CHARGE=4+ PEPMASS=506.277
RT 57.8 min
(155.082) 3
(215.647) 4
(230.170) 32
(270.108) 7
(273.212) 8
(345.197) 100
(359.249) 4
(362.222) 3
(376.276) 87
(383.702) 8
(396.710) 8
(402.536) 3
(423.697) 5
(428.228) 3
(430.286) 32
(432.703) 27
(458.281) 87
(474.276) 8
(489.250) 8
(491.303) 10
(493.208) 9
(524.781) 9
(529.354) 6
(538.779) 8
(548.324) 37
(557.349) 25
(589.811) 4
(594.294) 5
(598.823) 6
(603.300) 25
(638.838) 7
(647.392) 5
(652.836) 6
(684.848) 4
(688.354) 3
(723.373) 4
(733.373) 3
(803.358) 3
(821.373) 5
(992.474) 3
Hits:
1) [TMT6plex]-DIVPGDIVEVAVGDK[TMT6plex], carrying a calcium ion in place of two protons (+37.947 Da) at an undetermined site | 90%
Fragment annotation:
int. PG	155.08
intact tag	230.17
int. PGD	270.11
b1	345.20
y1-NH3	359.25
y1	376.28
a2	430.29
b2	458.28
y2-NH3	474.28
y2	491.30
a3	529.35
y3	548.32
b3	557.35
y9^2	598.82
y4	647.39
y11^2	684.85
y12^2	733.37

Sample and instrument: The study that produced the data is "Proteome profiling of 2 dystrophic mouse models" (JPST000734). Organism(s): Mus musculus. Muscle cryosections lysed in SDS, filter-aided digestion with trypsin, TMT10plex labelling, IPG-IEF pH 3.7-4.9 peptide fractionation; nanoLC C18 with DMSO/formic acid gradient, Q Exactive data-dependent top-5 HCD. Sample details: strain: C57BL/6 background; material: tibialis anterior muscle; health: mixed: healthy and Duchenne muscular dystrophy models; multiplexed genotypes: wild type, mdx, mdx52 (3 mice each); fraction: IEF fraction 05. Cleavage enzyme: trypsin. The instrument was Q Exactive, and the fragmentation method was HCD.